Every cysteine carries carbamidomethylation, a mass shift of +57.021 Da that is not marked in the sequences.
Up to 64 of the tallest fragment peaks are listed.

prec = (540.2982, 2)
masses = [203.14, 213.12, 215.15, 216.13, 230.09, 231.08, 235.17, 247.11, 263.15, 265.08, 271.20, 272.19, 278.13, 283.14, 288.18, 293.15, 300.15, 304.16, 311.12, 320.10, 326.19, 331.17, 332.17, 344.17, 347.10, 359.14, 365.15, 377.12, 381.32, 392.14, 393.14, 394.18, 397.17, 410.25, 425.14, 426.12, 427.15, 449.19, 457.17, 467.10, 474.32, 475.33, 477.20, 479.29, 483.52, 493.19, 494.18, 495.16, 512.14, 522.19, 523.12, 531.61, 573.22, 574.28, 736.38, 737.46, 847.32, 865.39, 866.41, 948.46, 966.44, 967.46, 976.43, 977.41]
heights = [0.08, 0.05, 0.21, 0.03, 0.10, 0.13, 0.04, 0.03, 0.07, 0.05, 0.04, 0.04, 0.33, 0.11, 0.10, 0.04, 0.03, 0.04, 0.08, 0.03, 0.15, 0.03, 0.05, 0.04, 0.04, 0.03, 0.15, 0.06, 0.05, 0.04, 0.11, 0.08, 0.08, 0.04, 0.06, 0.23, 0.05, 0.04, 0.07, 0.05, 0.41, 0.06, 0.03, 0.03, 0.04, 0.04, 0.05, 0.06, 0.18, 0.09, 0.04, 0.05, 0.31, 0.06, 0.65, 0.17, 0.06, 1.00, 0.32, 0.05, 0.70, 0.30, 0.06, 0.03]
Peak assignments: 288.18 -> y2 | 474.32 -> y3 | 573.22 -> y4 | 736.38 -> y5 | 865.39 -> y6 | 966.44 -> y7 | 215.15 -> b2 | 344.17 -> b3 | 271.20 -> y2-17 | 457.17 -> y3-17 | 847.32 -> y6-18 | 948.46 -> y7-18 | 326.19 -> b3-18 | 475.33 -> y3 iso1 | 574.28 -> y4 iso1 | 737.46 -> y5 iso1 | 866.41 -> y6 iso1 | 967.46 -> y7 iso1
Peptide candidates:
1) ITEYVWIR (0.99)
Molecular formula: C52H78N12O13
Mass error: +0.7 ppm
Intensity explained: 60%
Organism: Bacillus subtilis
Measured neutral mass: 1078.582 Da
Termini: one end was not made by the enzyme

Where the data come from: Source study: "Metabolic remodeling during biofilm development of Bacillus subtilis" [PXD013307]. The sample under study is from Bacillus subtilis subsp. subtilis NCIB 3610 = ATCC 6051 = DSM 10. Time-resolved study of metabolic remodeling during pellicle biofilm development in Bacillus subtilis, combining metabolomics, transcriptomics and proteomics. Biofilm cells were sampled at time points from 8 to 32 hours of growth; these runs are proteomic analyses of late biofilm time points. Cleavage enzyme: trypsin. Frag. method: HCD. Fragment m/z values are accurate only to about 0.5.